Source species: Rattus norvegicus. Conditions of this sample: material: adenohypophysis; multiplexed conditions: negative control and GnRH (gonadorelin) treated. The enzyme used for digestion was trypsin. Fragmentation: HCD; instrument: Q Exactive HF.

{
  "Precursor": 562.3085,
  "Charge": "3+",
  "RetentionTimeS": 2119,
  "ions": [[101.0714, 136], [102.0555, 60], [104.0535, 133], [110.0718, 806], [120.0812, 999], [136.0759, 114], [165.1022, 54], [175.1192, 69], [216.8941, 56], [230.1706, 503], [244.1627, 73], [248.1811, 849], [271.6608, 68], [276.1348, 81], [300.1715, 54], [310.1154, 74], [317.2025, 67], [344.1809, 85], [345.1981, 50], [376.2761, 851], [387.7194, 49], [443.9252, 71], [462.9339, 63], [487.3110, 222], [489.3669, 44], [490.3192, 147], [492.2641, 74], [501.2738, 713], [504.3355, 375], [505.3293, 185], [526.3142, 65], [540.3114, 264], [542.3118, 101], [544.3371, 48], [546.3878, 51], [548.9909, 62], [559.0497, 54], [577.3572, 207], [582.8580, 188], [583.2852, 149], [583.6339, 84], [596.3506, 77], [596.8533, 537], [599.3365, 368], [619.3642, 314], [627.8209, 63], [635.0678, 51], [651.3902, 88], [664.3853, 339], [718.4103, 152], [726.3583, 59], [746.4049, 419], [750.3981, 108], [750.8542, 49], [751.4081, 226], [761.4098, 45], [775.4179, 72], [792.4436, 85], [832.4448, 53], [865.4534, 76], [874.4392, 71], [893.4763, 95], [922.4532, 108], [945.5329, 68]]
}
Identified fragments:
y1 +K(tmt) 376.2761
y2 +N 490.3192
y3 +S 577.3572
y4 +S 664.3853
y5 +Q 792.4436
b1 +(tmt)-S 317.2025
b3 +PQ 542.3118
b4 +G 599.3365
b5 +F 746.4049
b6 +F 893.4763
y5-NH3 775.4179
y5-H2O++ 387.7194
y9-NH3++ 627.8209
a5 718.4103
immonium Q 101.0714
immonium F 120.0812
cleaved tag 230.1706
Peptide candidates:
1. (tmt)-SPQGFFQSSNK(tmt) - very high, 99%
Mods: a TMT 6/10/11-plex tag on the N-terminus and a TMT 6/10/11-plex tag on K11
Elemental formula: C70[13C]8H119N17[15N]2O22
Theoretical neutral mass: 1683.8986 Da
Precursor mass error: +3.0 ppm
Matched intensity: 39%
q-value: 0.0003
Observed mass: 1683.904 Da
Stretches of unproven order: P2-Q3